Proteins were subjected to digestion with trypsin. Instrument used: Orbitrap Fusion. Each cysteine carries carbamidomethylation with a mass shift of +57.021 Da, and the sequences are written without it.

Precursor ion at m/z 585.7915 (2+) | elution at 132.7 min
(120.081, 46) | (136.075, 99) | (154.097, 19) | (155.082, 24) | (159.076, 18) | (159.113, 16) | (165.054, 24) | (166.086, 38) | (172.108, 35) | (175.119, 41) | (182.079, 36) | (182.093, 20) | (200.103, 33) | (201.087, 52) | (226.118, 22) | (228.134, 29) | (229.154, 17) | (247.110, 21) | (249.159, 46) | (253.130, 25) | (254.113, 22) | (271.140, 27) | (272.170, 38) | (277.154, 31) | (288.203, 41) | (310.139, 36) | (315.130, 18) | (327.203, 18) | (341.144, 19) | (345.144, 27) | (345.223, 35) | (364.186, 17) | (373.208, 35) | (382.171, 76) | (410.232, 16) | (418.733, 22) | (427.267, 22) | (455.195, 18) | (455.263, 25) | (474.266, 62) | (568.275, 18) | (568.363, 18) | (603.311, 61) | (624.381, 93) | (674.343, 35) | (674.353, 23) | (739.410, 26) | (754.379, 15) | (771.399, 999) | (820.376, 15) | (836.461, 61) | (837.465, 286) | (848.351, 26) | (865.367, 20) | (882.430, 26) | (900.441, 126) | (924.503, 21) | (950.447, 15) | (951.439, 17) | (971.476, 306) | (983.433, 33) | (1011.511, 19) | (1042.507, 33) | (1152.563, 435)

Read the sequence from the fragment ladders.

Precursor at m/z 585.7915 and 2+, hence neutral mass 1169.568 Da.

y series read C-terminus first; origin at water plus a proton (19.018):
y1 175.119: +156.101 = R
y2 288.203: +113.084 = L/I
y? 474.266: +186.063 = a gap that fits W, or A + D, or E + G (order open)
y? 603.311: +129.045 = E
y? 674.343: +71.032 = A
y? 771.399: +97.056 = P
y? 900.441: +129.042 = E
y? 971.476: +71.035 = A
y? 1042.507: +71.031 = A
The whole peptide (MH+) lies 128.07 above the last y ion, matching Q

We read the b series from the N-terminus, starting from a proton (1.007):
b2 200.103: +199.096 = a gap that fits A + Q (order open)
b3 271.140: +71.037 = A
b? 568.275: +297.135 = a gap (residues unknown)

From these steps alone: QAAEPAE<gap 186.063>LR. Each L may be isoleucine.

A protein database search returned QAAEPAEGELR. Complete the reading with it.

- GE: calculated 186.064, observed 186.063
Total: 1169.568 Da calculated, 1169.568 Da from the precursor.

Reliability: 0.99
Fragment ions: 172.108 -> a2; 175.119 -> y1; 182.093 -> b2-H2O; 200.103 -> b2; 201.087 -> int(AE); 253.130 -> b3-H2O; 254.113 -> b3-NH3; 271.140 -> b3; 288.203 -> y2; 382.171 -> b4-H2O; 474.266 -> y4; 568.275 -> b6; 603.311 -> y5; 674.343 -> y6; 754.379 -> y7-NH3; 771.399 -> y7; 865.367 -> b9-H2O; 882.430 -> y8-H2O; 900.441 -> y8; 971.476 -> y9; 1042.507 -> y10